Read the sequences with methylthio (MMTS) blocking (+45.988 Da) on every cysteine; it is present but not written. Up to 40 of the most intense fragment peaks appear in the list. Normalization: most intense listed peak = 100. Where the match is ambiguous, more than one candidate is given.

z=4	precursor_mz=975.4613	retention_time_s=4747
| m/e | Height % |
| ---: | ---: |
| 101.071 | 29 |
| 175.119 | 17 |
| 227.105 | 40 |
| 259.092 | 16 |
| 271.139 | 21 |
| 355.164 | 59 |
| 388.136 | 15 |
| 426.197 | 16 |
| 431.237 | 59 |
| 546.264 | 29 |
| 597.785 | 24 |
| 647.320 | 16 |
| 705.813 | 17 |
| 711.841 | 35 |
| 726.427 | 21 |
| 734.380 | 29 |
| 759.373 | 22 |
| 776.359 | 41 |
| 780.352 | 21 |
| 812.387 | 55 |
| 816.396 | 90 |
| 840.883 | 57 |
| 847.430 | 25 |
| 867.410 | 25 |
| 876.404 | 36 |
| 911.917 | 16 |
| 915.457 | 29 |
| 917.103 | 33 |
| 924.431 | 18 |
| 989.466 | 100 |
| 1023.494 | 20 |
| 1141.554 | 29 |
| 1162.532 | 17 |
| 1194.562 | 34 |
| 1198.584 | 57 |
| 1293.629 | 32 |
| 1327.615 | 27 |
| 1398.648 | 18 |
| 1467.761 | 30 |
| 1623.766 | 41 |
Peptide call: AAQPPVKDEEEVEEEAAVPEQPQAEGPEVGGGVN(deam)GAQR [secure]
Mods: deamidation on N34; Molecular formula: C163H256N46O65; Calculated mass: 3897.8141 Da; Error: +0.5 ppm; Matched intensity: 80%; Bonds covered: 20 of 37; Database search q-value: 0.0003; From protein: Nuclear calmodulin-binding protein (URP, Q9YHD2); Location: 94-131; Residues the ladder does not order: A1-Q3, P4-E11, P19-Q21, P22-Q23, P27-E28, G31-V33, G35-Q37
Annotation:
y20^2	989.466
y9	816.396
int PEQ	355.164
y4	431.237
b15^2	840.883
y13	1198.584
y17^2	812.387
b14^2	776.359
y17	1623.766
int PE	227.105
b16^2	876.404
b13^2	711.841
b11	1194.562
b12	1293.629
y10	915.457
imm Q	101.071
y5	546.264
y12	1141.554
y14	1327.615
b11^2	597.785
y8	759.373
b3	271.139
y15	1398.648
y1	175.119
int EE	259.092
int PQAE	426.197
b17^2	911.917
b12^2	647.320
int EEE	388.136

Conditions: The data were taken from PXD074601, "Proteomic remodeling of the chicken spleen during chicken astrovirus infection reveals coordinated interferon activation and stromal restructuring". Organism(s): Gallus gallus. Recorded for this sample: strain: specific-pathogen-free White Leghorn; material: spleen; time: 4 days post-infection. Enzymatic digestion was performed using trypsin. The mass spectrometer used for acquisition was Q Exactive.